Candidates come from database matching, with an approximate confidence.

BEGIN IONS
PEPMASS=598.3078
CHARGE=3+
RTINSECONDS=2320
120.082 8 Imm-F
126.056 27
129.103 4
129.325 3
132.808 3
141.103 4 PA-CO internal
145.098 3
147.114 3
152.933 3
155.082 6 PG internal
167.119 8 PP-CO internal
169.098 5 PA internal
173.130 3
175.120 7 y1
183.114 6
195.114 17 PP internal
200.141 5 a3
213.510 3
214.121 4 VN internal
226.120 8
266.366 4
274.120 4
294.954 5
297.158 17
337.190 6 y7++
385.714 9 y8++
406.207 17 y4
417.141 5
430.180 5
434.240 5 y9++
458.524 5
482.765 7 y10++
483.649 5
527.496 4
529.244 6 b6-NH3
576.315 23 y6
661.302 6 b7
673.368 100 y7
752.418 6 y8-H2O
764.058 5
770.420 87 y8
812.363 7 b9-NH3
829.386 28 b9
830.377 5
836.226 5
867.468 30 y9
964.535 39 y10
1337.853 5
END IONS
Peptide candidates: {"GAVNGFDPAPPPPGLGSSR": "90%"}
Mods: none
Calculated mass: 1791.8904 Da
Matched intensity: 76%
Protein match: Nuclear distribution protein nudE-like 1 (NDEL1, Q9GZM8)
Position in protein: 315-333
Organism: Homo sapiens
Measured neutral mass: 1791.902 Da
Stretches of unproven order: G1-D7, P8-A9, G14-L15, G16-S18

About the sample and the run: Taxonomy: Homo sapiens. Enzyme: trypsin. Fragmentation mode: HCD.